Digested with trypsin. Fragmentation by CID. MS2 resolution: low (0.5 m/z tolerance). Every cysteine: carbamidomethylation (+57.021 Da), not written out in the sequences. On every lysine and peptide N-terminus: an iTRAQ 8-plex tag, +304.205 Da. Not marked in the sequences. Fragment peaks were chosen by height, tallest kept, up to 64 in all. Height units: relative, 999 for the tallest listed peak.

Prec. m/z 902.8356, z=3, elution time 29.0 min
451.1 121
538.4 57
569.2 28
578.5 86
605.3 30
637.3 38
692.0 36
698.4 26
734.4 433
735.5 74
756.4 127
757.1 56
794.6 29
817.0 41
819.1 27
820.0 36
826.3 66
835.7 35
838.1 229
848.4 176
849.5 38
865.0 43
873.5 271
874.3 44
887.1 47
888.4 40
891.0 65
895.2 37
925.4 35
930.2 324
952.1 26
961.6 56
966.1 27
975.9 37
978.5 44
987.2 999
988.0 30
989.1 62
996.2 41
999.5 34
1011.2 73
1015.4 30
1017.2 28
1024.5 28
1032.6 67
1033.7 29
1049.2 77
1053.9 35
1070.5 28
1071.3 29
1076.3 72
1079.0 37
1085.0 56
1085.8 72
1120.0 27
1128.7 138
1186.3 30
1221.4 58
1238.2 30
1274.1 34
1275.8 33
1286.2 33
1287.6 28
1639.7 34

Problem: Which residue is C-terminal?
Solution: Lysine (K)

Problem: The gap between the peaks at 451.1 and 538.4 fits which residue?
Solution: The gap comes to 87.3. The residue that fits is serine (S), residue mass 87.0.

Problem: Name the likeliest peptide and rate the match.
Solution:
  HLGVVGECNIQYALNPVSK, 99%

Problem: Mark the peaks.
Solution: y1 at 451.1; y2 at 538.4; y4 at 734.4; y4+i at 735.5; b11(2+) at 756.4; b12(2+) at 838.1; y5 at 848.4; b13(2+) at 873.5; b14(2+) at 930.2; y6 at 961.6; b15(2+) at 987.2; y7 at 1032.6; y7+i at 1033.7; b17(2+) at 1085.0; b18(2+) at 1128.7

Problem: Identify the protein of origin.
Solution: Multifunctional protein URA2 (URA2, P07259), residues 701 to 719.